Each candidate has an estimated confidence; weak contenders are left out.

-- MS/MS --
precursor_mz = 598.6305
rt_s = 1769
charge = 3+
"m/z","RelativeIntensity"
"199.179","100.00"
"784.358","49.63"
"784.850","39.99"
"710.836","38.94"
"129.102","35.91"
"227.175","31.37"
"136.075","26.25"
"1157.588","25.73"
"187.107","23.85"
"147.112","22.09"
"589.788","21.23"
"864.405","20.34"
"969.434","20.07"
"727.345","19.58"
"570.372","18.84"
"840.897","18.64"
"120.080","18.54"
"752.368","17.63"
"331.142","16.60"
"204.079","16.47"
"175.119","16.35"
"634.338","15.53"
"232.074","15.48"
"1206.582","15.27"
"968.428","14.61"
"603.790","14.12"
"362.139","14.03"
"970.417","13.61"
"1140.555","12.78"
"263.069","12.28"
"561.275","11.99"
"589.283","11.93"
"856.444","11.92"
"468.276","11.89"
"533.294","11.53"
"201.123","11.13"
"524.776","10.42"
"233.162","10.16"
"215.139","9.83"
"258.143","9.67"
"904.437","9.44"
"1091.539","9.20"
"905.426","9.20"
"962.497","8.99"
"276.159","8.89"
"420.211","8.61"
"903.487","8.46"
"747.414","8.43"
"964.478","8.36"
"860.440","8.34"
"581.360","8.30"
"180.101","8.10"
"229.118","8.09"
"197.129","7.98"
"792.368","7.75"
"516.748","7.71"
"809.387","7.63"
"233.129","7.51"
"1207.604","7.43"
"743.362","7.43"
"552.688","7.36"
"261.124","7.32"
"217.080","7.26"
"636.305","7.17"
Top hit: LLM(ox)DVDESQLTKEEK [0.99]
Modifications: oxidation on M3
Precursor error: -3.8 ppm
Intensity explained: 40%
Backbone bonds with an ion: 11 of 14
Protein match: Splicing factor 3B subunit 1 domain-containing protein (sftb-1, G5EEQ8)
Position in protein: 496-510
Neutral mass: 1792.870 Da
Ion assignments: 147.112 = y1 | 276.159 = y2 | 533.294 = y4 | 634.338 = y5 | 747.414 = y6 | 962.497 = y8 | 1091.539 = y9 | 1206.582 = y10 | 603.790 = y10 2+ | 710.836 = y12 2+ | 784.358 = y13 2+ | 840.897 = y14 2+ | 227.175 = b2 | 129.102 = y1-H2O | 258.143 = y2-H2O | 199.179 = a2 | 362.139 = int(M(ox)DV)

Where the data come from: The sample originates from Caenorhabditis elegans. Conditions of this sample: material: embryos; treatment: heat stress (26 °C); extract: GFP-Trap immunoprecipitation. Protease for the digest: trypsin. The peptide ions were fragmented by HCD; the mass spectrometer was Orbitrap Exploris 480.